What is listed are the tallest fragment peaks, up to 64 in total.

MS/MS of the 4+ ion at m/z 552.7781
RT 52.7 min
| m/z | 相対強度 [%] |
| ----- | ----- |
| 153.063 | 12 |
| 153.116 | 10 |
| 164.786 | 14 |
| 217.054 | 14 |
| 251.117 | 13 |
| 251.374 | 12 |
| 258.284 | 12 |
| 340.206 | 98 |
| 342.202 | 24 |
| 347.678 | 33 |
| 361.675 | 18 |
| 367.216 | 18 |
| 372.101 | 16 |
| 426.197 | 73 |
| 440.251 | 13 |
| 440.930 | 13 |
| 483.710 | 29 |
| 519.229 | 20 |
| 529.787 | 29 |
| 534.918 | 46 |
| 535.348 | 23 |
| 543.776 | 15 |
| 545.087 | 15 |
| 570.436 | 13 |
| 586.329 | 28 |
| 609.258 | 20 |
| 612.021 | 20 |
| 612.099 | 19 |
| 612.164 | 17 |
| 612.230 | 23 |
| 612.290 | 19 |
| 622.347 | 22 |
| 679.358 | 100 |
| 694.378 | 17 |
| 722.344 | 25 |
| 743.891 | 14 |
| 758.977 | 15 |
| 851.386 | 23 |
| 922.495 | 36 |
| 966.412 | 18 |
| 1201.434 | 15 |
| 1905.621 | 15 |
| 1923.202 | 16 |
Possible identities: {"NKLNDLEDALQQAKEDLAR + an aluminium ion in place of three protons (+23.958 Da) (site open)": "low"}
Observed mass: 2207.083 Da
Ion assignments:
529.787 y9++
586.329 y10++
679.358 y12++
609.258 b5+
722.344 b6+
361.675 b6++
851.386 b7+
426.197 b7++
966.412 b8+
483.710 b8++
519.229 b9++

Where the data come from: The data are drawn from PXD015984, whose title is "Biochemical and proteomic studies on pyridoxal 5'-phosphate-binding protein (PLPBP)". This one is from Homo sapiens. Sample details: treatment: DSSO cross-linking. Cleavage enzyme: trypsin. The mass spectrometer used was Orbitrap Fusion ETD, with CID as the fragmentation method.